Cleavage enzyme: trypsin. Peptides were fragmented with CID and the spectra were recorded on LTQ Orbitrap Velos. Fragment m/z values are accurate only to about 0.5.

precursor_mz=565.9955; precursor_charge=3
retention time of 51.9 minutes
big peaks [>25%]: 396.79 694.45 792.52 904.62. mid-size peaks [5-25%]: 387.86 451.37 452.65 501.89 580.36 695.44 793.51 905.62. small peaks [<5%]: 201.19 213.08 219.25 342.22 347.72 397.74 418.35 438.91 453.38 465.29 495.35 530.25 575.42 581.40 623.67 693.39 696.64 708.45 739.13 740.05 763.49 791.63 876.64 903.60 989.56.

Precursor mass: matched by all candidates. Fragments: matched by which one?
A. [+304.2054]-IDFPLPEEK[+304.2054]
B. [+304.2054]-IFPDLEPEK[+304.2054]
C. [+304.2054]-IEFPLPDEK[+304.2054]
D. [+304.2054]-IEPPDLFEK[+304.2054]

The answer is C. The b and y ions that match come to 3 for A, 3 for B, 12 for C and 4 for D.

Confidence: very strong, 99%
Peak labels:
- b(1), 418.35
- y(1), 451.37
- y(7)++, 575.42
- y(2), 580.36
- y(2) 13C, 581.40
- b(8)++, 623.67
- b(3), 694.45
- y(3), 695.44
- b(4), 791.63
- y(4), 792.52
- y(4) 13C, 793.51
- b(5), 904.62